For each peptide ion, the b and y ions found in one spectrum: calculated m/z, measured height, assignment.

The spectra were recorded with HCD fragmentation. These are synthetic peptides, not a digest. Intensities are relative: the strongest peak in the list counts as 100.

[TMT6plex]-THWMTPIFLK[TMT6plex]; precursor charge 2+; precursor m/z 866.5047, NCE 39
m/z=331.218; ab=66; ann=b1
m/z=376.276; ab=100; ann=y1
m/z=468.277; ab=94; ann=b2
m/z=489.360; ab=46; ann=y2
m/z=636.428; ab=40; ann=y3
m/z=654.356; ab=60; ann=b3
m/z=749.512; ab=7; ann=y4
m/z=785.397; ab=44; ann=b4
m/z=846.565; ab=88; ann=y5
m/z=886.444; ab=33; ann=b5
m/z=947.613; ab=23; ann=y6
m/z=1078.653; ab=24; ann=y7
m/z=1096.581; ab=8; ann=b7
m/z=1264.733; ab=11; ann=y8

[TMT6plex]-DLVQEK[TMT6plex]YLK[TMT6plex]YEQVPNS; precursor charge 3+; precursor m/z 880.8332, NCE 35
m/z=220.093; ab=21; ann=y2
m/z=317.146; ab=100; ann=y3
m/z=345.197; ab=30; ann=b1
m/z=416.214; ab=8; ann=y4
m/z=458.281; ab=16; ann=b2
m/z=557.350; ab=16; ann=b3
m/z=586.358; ab=14; ann=b6 2+
m/z=667.890; ab=11; ann=b7 2+
m/z=685.408; ab=10; ann=b4
m/z=724.432; ab=11; ann=b8 2+
m/z=814.451; ab=8; ann=b5
m/z=903.061; ab=11; ann=b9 2+
m/z=984.592; ab=6; ann=b10 2+
m/z=1042.575; ab=2; ann=y13 2+
m/z=1049.114; ab=17; ann=b11 2+
m/z=1113.143; ab=35; ann=b12 2+
m/z=1162.677; ab=16; ann=b13 2+
m/z=1171.709; ab=2; ann=b6
m/z=1193.636; ab=2; ann=y8
m/z=1306.720; ab=2; ann=y9
m/z=1334.772; ab=2; ann=b7
m/z=1447.856; ab=2; ann=b8

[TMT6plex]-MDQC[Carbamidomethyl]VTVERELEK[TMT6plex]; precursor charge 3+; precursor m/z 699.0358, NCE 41
m/z=361.211; ab=38; ann=b1
m/z=376.276; ab=87; ann=y1
m/z=452.277; ab=21; ann=y5 2+
m/z=476.238; ab=100; ann=b2
m/z=505.318; ab=47; ann=y2
m/z=566.332; ab=4; ann=y7 2+
m/z=604.296; ab=60; ann=b3
m/z=616.856; ab=5; ann=y8 2+
m/z=618.402; ab=43; ann=y3
m/z=666.390; ab=12; ann=y9 2+
m/z=674.831; ab=8; ann=b9 2+
m/z=739.352; ab=7; ann=b10 2+
m/z=746.406; ab=10; ann=y10 2+
m/z=747.445; ab=32; ann=y4
m/z=764.327; ab=77; ann=b4
m/z=810.435; ab=34; ann=y11 2+
m/z=860.416; ab=11; ann=b12 2+
m/z=863.395; ab=38; ann=b5
m/z=867.948; ab=11; ann=y12 2+
m/z=964.443; ab=38; ann=b6
m/z=1063.511; ab=10; ann=b7
m/z=1192.554; ab=11; ann=b8
m/z=1232.705; ab=7; ann=y8

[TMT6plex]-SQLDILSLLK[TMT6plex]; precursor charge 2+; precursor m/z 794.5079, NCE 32
m/z=317.202; ab=18; ann=b1
m/z=376.276; ab=54; ann=y1
m/z=445.261; ab=28; ann=b2
m/z=489.360; ab=33; ann=y2
m/z=558.345; ab=17; ann=b3
m/z=602.444; ab=17; ann=y3
m/z=673.372; ab=100; ann=b4
m/z=689.476; ab=40; ann=y4
m/z=786.456; ab=38; ann=b5
m/z=802.560; ab=37; ann=y5
m/z=899.540; ab=37; ann=b6
m/z=915.644; ab=63; ann=y6
m/z=986.572; ab=23; ann=b7
m/z=1030.671; ab=23; ann=y7
m/z=1099.656; ab=14; ann=b8
m/z=1143.755; ab=15; ann=y8
m/z=1212.740; ab=23; ann=b9
m/z=1271.814; ab=12; ann=y9

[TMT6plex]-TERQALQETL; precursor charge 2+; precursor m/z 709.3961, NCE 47
m/z=132.102; ab=64; ann=y1
m/z=233.150; ab=53; ann=y2
m/z=331.218; ab=51; ann=b1
m/z=408.232; ab=79; ann=b5 2+
m/z=460.260; ab=83; ann=b2
m/z=464.774; ab=43; ann=b6 2+
m/z=528.804; ab=60; ann=b7 2+
m/z=593.325; ab=17; ann=b8 2+
m/z=616.362; ab=100; ann=b3
m/z=744.420; ab=26; ann=b4
m/z=815.457; ab=23; ann=b5
m/z=928.541; ab=34; ann=b6
m/z=958.532; ab=9; ann=y8
m/z=1056.600; ab=6; ann=b7
m/z=1087.574; ab=6; ann=y9

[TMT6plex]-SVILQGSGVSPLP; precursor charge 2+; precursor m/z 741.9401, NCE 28
m/z=116.071; ab=27; ann=y1
m/z=229.155; ab=8; ann=y2
m/z=326.207; ab=48; ann=y3
m/z=413.239; ab=25; ann=y4
m/z=416.271; ab=5; ann=b2
m/z=529.355; ab=18; ann=b3
m/z=569.329; ab=5; ann=y6
m/z=642.439; ab=22; ann=b4
m/z=770.497; ab=35; ann=b5
m/z=827.519; ab=12; ann=b6
m/z=914.551; ab=16; ann=b7
m/z=971.572; ab=29; ann=b8
m/z=1070.641; ab=69; ann=b9
m/z=1157.673; ab=100; ann=b10
m/z=1367.810; ab=15; ann=b12

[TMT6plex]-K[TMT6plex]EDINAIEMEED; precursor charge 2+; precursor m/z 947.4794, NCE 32
m/z=134.045; ab=5; ann=y1
m/z=263.087; ab=4; ann=y2
m/z=392.130; ab=1; ann=y3
m/z=523.170; ab=2; ann=y4
m/z=565.335; ab=81; ann=b6 2+
m/z=587.428; ab=4; ann=b1
m/z=621.877; ab=46; ann=b7 2+
m/z=652.213; ab=1; ann=y5
m/z=686.398; ab=100; ann=b8 2+
m/z=716.471; ab=2; ann=b2
m/z=751.918; ab=20; ann=b9 2+
m/z=816.439; ab=24; ann=b10 2+
m/z=831.498; ab=14; ann=b3
m/z=880.961; ab=9; ann=b11 2+
m/z=944.582; ab=3; ann=b4
m/z=1058.625; ab=8; ann=b5
m/z=1129.662; ab=13; ann=b6
m/z=1242.746; ab=8; ann=b7
m/z=1371.788; ab=6; ann=b8
m/z=1502.829; ab=1; ann=b9

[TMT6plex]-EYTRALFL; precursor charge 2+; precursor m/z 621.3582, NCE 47
m/z=132.102; ab=13; ann=y1
m/z=279.170; ab=36; ann=y2
m/z=359.213; ab=100; ann=b1
m/z=390.216; ab=48; ann=b4 2+
m/z=425.735; ab=10; ann=b5 2+
m/z=482.277; ab=6; ann=b6 2+
m/z=522.276; ab=87; ann=b2
m/z=619.393; ab=5; ann=y5
m/z=623.324; ab=49; ann=b3
m/z=779.425; ab=9; ann=b4
m/z=883.504; ab=14; ann=y7

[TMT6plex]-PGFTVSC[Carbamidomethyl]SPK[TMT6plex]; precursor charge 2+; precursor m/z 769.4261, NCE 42
m/z=376.276; ab=44; ann=y1
m/z=384.244; ab=27; ann=b2
m/z=473.328; ab=100; ann=y2
m/z=531.313; ab=45; ann=b3
m/z=560.361; ab=15; ann=y3
m/z=632.361; ab=43; ann=b4
m/z=731.429; ab=10; ann=b5
m/z=807.423; ab=26; ann=y5
m/z=818.461; ab=14; ann=b6
m/z=978.492; ab=14; ann=b7

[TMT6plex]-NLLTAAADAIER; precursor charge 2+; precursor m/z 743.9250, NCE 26
m/z=175.119; ab=36; ann=y1
m/z=304.162; ab=2; ann=y2
m/z=344.213; ab=20; ann=b1
m/z=417.246; ab=1; ann=y3
m/z=457.297; ab=29; ann=b2
m/z=488.283; ab=100; ann=y4
m/z=570.381; ab=33; ann=b3
m/z=671.429; ab=13; ann=b4
m/z=674.347; ab=5; ann=y6
m/z=742.466; ab=11; ann=b5
m/z=745.384; ab=11; ann=y7
m/z=813.503; ab=10; ann=b6
m/z=816.421; ab=12; ann=y8
m/z=884.540; ab=6; ann=b7
m/z=917.469; ab=28; ann=y9
m/z=999.567; ab=64; ann=b8
m/z=1030.553; ab=23; ann=y10
m/z=1070.604; ab=8; ann=b9
m/z=1143.637; ab=13; ann=y11
m/z=1183.688; ab=6; ann=b10
m/z=1312.731; ab=17; ann=b11

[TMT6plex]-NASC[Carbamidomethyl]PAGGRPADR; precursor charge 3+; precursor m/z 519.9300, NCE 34
m/z=175.119; ab=72; ann=y1
m/z=229.622; ab=2; ann=y4 2+
m/z=307.672; ab=2; ann=y5 2+
m/z=336.183; ab=2; ann=y6 2+
m/z=344.213; ab=9; ann=b1
m/z=364.694; ab=2; ann=y7 2+
m/z=415.250; ab=12; ann=b2
m/z=448.738; ab=8; ann=y9 2+
m/z=458.236; ab=27; ann=y4
m/z=502.282; ab=24; ann=b3
m/z=528.754; ab=4; ann=y10 2+
m/z=550.777; ab=19; ann=b9 2+
m/z=572.270; ab=7; ann=y11 2+
m/z=607.788; ab=11; ann=y12 2+
m/z=662.313; ab=39; ann=b4
m/z=692.335; ab=100; ann=b12 2+
m/z=830.403; ab=4; ann=b6
m/z=944.446; ab=2; ann=b8